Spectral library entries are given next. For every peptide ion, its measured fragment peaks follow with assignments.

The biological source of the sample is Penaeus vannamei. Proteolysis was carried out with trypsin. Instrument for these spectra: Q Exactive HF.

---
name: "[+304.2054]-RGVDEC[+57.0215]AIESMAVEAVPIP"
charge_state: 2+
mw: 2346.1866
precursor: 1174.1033
mz_array: [110.072,133.061,136.076,171.113,183.149,187.071,197.129,201.183,203.184,211.144,213.087,221.194,229.118,244.092,246.144,253.079,258.109,300.155,326.208,371.191,376.150,451.314,546.773,554.260,603.317,667.836,702.348,711.352,732.429,767.867,776.873,812.392,861.927,862.428,926.448,926.947,961.968,962.467,1205.624,1334.667]
intensity_array: [10,19,18,9,95,10,8,9,12,93,11,8,11,11,16,25,14,15,21,9,11,12,18,26,22,38,40,64,23,34,28,100,28,34,45,56,25,33,11,9]
label: [null,null,null,"AV internal",null,null,"VP internal",null,null,"y2-H2O",null,null,"VE internal",null,null,null,null,"AVE internal","y3","AVEA internal",null,null,null,null,null,"b9++","b10-H2O++","b10++","b4","b11-H2O++","b11++","b12++","b13++","b13++ 13C","b14++","b14++ 13C","b15++","b15++ 13C","b8","b9"]
Estimated confidence: high, 99%

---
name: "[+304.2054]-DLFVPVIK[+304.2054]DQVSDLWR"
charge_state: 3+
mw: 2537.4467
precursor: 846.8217
mz_array: [143.100,145.099,159.092,163.111,169.134,175.119,197.128,201.181,219.192,229.119,253.080,305.209,361.198,376.191,419.237,420.237,474.283,533.322,652.395,676.344,680.390,775.411,779.461,818.508,880.503,886.455,903.470,930.030,963.439,975.588,1018.498,1060.621,1117.640,1160.647,1189.674,1198.682,1455.803,1541.807,1760.004,1761.006]
intensity_array: [24,23,12,9,9,37,12,72,45,11,19,12,14,11,8,100,51,39,17,13,77,10,68,12,36,8,25,11,9,8,20,12,23,10,9,9,14,12,11,16]
label: [null,null,"imm. W",null,"VP-CO internal","y1","VP internal",null,null,"DL internal",null,null,"y2",null,null,"b1","y3","b2","a3","y5","b3","y6","b4","b9++","y12++",null,"y7","y13++",null,"b6","y8",null,null,null,null,null,null,null,"y12","y12 13C"]
Estimated confidence: high, 99%

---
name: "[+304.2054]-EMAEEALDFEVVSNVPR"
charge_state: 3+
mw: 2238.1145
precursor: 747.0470
mz_array: [102.055,110.072,136.076,143.099,145.100,159.091,175.119,201.182,219.192,229.118,235.108,253.079,255.145,259.092,263.103,272.172,277.118,300.155,305.210,371.240,434.254,447.712,451.315,483.232,485.285,522.355,565.290,572.315,636.331,671.384,765.372,766.363,770.450,894.416,899.496,965.457,1046.571,1078.534,1161.590,1193.565]
intensity_array: [36,23,19,15,20,14,27,36,36,20,26,30,28,16,16,86,40,15,20,17,42,22,37,29,30,15,29,88,40,100,47,14,77,76,39,93,22,22,30,69]
label: ["imm. E",null,null,null,null,null,"y1",null,null,"LD internal","DF-CO internal",null,"y2-NH3","EE internal","DF internal","y2","FE internal","ALD internal",null,"y3","b1",null,null,null,"y4",null,"b2","y5","b3","y6","b4",null,"y7","b5","y8","b6","y9","b7","y10","b8"]
Estimated confidence: high, 99%

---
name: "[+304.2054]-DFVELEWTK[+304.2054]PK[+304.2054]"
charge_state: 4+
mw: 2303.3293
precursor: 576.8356
mz_array: [102.055,110.072,130.065,136.076,139.087,141.093,143.099,145.099,147.110,149.117,153.107,159.092,175.119,201.182,203.184,205.190,219.192,221.194,223.201,243.135,274.686,305.208,355.070,388.281,420.235,451.314,490.834,516.340,530.355,533.341,539.311,541.359,548.366,567.303,634.398,666.372,698.923,795.415,908.498,1037.544]
intensity_array: [19,13,33,9,21,9,10,14,10,23,9,60,13,19,13,29,17,14,26,9,24,29,23,10,43,37,14,16,8,11,11,25,100,57,23,35,10,69,17,25]
label: ["imm. E",null,null,null,null,null,null,null,null,null,null,"imm. W",null,null,null,null,null,null,null,null,"y2++","tag ion",null,null,"b1","y1","y3++",null,"y2-H2O",null,"a2","y4++","y2","b2","y5++","b3","y6++","b4","b5","b6"]
Estimated confidence: high, 99%